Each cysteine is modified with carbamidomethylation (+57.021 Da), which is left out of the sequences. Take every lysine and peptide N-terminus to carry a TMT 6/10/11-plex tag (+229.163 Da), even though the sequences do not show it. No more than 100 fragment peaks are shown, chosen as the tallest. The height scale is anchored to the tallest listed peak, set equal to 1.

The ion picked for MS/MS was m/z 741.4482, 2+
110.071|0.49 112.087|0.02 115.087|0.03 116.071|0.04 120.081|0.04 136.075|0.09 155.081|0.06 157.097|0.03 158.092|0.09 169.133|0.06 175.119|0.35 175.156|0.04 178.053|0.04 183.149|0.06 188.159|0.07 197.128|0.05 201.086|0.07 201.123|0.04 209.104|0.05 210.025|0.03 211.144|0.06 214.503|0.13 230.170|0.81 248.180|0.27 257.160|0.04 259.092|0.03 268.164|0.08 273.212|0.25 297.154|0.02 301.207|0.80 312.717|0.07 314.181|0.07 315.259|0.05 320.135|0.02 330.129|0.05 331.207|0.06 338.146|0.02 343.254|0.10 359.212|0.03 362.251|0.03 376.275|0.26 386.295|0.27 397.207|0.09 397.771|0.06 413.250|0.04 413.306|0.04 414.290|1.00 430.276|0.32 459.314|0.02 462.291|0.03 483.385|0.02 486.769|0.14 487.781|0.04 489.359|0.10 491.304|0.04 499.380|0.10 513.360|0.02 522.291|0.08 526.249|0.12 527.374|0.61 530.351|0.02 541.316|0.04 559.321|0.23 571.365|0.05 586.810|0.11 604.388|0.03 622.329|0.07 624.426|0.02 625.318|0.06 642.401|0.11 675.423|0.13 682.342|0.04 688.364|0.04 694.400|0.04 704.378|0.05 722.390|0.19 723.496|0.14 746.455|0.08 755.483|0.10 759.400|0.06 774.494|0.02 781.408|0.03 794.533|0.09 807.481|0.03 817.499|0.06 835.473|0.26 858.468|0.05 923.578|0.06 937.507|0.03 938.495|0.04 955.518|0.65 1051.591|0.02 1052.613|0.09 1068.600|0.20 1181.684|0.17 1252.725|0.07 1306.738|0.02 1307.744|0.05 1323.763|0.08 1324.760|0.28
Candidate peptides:
* AIIPVAEEVGVR, probability 99%
Precursor error: +0.2 ppm | Share of listed intensity explained: 62% | Bond coverage: 10 of 11 | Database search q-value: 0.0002 | Measured neutral mass: 1480.882 Da | Order taken from the database: G10-V11
Ion assignments:
mz,ion
112.087,R-NH3 immonium
157.097,VG internal
158.092,y1-NH3
169.133,PV-CO internal
175.119,y1
183.149,IP-CO internal
197.128,PV internal
201.086,AE internal
211.144,IP internal
230.170,tag ion
257.160,y2-NH3
259.092,EE internal
268.164,PVA internal
273.212,a1
301.207,b1
314.181,y3-NH3
330.129,AEE internal
331.207,y3
386.295,a2
397.207,PVAE internal
413.250,y4-NH3
414.290,b2
430.276,y4
499.380,a3
526.249,PVAEE internal
527.374,b3
559.321,y5
624.426,b4
625.318,PVAEEV internal
688.364,y6
723.496,b5
759.400,y7
794.533,b6
858.468,y8
923.578,b7
937.507,y9-H2O
938.495,y9-NH3
955.518,y9
1052.613,b8
1068.600,y10
1181.684,y11

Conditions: Cleavage enzyme: trypsin.